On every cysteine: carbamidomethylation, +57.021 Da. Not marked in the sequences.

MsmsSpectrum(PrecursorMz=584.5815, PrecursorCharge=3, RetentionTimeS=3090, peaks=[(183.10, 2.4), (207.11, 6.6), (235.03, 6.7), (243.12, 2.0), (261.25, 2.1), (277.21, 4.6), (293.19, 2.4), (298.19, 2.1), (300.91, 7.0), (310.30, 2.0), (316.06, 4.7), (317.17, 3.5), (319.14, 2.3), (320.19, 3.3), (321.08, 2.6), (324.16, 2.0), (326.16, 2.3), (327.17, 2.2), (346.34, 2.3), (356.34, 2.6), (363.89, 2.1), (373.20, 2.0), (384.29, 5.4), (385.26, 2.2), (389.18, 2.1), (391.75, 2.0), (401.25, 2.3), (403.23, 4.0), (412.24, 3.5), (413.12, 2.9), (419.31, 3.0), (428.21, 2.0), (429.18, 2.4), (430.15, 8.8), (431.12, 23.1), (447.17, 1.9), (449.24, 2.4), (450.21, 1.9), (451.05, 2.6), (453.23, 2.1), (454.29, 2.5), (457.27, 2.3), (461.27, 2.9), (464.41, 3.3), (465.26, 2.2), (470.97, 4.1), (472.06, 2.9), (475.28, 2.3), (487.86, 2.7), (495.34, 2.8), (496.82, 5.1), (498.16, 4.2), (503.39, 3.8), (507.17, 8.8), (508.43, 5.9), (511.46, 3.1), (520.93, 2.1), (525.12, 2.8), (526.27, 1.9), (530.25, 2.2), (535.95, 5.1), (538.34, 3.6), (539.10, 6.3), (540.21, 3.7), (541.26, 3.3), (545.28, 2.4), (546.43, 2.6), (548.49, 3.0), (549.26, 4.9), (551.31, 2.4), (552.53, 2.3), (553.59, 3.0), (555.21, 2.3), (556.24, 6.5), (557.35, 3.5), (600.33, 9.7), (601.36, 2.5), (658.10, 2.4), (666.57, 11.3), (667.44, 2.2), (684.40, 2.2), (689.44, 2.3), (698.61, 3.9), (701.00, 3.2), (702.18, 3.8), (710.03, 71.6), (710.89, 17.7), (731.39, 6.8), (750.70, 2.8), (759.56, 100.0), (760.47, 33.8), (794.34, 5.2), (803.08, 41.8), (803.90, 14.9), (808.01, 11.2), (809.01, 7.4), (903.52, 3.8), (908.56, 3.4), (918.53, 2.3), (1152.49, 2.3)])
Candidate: FSVSCMHGDMPQAER (prob. 0.99)
Modifications: only the fixed ones
Precursor error: +0.1 ppm
Explained intensity: 42%
Bonds covered: 8 of 14
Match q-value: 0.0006
Taxon: Trypanosoma cruzi
Measured neutral mass: 1750.723 Da
Order not shown by the fragments: C5-H7, G8-D9, Q12-R15
Annotated peaks:
503.39	y4
600.33	y5
731.39	y6
903.52	y8
666.57	y11^2
710.03	y12^2
759.56	y13^2
803.08	y14^2
235.03	b2
1152.49	b10
207.11	a2
601.36	y5 isotope

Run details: The sample derives from Trypanosoma cruzi Dm28c. Sample conditions: strain: Dm28c; treatment: pull-down bait TceIF4AIII. Protein cleavage by trypsin. What were the spectra measured on? LTQ Orbitrap XL ETD. Fragments were measured at unit resolution, so match them within 0.5 m/z.